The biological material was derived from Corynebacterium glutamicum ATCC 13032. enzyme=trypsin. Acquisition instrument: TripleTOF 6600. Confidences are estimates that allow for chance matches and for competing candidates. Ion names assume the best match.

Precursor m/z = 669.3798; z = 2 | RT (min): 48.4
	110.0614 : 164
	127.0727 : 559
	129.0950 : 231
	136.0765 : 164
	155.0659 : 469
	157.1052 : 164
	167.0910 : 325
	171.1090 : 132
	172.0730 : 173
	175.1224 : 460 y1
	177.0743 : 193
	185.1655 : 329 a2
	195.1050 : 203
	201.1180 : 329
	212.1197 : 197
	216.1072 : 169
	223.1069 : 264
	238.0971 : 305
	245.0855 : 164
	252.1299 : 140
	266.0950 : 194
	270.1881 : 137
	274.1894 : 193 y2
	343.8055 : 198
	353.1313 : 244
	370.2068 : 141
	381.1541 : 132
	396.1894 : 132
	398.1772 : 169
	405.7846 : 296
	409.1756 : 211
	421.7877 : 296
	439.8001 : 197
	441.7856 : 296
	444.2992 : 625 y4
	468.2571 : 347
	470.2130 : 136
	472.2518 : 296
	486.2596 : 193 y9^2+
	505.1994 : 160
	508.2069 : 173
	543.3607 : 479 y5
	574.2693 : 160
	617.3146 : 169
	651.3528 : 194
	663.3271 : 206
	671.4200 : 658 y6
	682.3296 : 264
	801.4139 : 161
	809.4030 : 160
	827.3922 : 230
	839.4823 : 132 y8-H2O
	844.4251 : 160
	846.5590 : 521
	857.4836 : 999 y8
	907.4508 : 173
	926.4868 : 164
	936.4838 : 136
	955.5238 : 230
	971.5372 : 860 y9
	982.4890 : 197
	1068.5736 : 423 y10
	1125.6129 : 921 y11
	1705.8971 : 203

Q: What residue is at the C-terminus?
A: R, that is, arginine.

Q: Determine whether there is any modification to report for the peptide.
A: No, there is none to report.

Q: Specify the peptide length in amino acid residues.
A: The peptide has 13 residues.

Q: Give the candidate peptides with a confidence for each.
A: LVGPNGEQVGIVR [very strong, 99%]

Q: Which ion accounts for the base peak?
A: Assignment for m/z 857.4836: y8, i.e. the last 8 residues (GEQVGIVR), charge 1+.

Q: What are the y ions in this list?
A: y1, y2, y4, y5, y6, y8, y9, y10 and y11.